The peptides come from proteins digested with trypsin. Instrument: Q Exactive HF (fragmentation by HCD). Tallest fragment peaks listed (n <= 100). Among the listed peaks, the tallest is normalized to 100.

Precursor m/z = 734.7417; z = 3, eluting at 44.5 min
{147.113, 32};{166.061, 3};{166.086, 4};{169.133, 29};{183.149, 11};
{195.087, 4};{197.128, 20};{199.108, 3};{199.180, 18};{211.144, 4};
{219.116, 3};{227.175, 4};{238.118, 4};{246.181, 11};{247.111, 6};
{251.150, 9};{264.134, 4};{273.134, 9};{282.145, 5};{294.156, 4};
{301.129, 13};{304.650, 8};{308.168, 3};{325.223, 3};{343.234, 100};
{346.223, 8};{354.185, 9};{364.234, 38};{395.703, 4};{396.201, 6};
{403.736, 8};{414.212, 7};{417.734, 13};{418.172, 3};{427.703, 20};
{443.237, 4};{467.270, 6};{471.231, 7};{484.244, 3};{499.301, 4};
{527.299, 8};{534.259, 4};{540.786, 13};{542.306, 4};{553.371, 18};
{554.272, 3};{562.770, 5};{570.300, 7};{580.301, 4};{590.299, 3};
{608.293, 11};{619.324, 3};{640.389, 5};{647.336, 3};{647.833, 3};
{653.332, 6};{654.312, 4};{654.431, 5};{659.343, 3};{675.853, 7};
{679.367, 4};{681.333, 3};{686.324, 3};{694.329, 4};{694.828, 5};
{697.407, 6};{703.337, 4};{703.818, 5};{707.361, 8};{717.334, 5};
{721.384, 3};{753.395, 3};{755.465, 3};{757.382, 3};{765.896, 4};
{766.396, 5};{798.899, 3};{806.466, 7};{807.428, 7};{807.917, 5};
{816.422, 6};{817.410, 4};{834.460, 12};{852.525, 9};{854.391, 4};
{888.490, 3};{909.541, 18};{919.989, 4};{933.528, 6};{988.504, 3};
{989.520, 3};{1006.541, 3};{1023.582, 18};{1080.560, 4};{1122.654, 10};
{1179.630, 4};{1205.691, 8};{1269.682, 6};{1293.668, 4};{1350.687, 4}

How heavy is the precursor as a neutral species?
Neutral mass = 3 × (m/z − 1.00728) = 2201.203 Da.

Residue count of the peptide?
20 residues.

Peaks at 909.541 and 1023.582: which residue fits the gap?
Measured gap 114.041 versus residue mass 114.043: a match to asparagine (N).

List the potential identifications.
{"LLHYLGHVM(ox)VNGPTTPIPVK": "99%"}

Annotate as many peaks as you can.
343.234 y3; 364.234 b3; 147.113 y1; 169.133 int(PV-CO); 197.128 int(PV); 553.371 y5; 1023.582 y10; 199.180 a2; 909.541 y9; 301.129 int(HY); 540.786 b9++; 417.734 b7++; 834.460 b7; 246.181 y2; 183.149 int(PI-CO); 1122.654 y11; 852.525 y8; 251.150 int(LH); 273.134 int(HY-CO); 527.299 b4; 346.223 b3-H2O; 1205.691 y12-CH4SO; 471.231 int(HYLG); 675.853 b12++; 414.212 int(LHY); 806.466 a7; 467.270 b8++; 933.528 b8; 697.407 b6; 247.111 int(VM(ox)); 1269.682 y12; 816.422 b15-H2O++; 640.389 b5; 766.396 b14-NH3++; 211.144 int(PI); 1179.630 b10; 499.301 a4; 294.156 int(GHV); 1350.687 b12; 919.989 y17++; 227.175 b2; 1080.560 b9; 765.896 b14-H2O++; 1293.668 b11; 195.087 int(GH); 418.172 int(M(ox)VNG); 219.116 int(VM(ox)-CO); 325.223 y3-H2O; 647.833 b11++ isotope; 755.465 y7; 199.108 int(PT); 647.336 b11++

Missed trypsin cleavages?
It has none.

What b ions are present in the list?
b2, b3, b4, b5, b6, b7, b8, b9, b10, b11 and b12.

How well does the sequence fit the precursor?
The computed m/z is 734.7416; the error is therefore +0.1 ppm.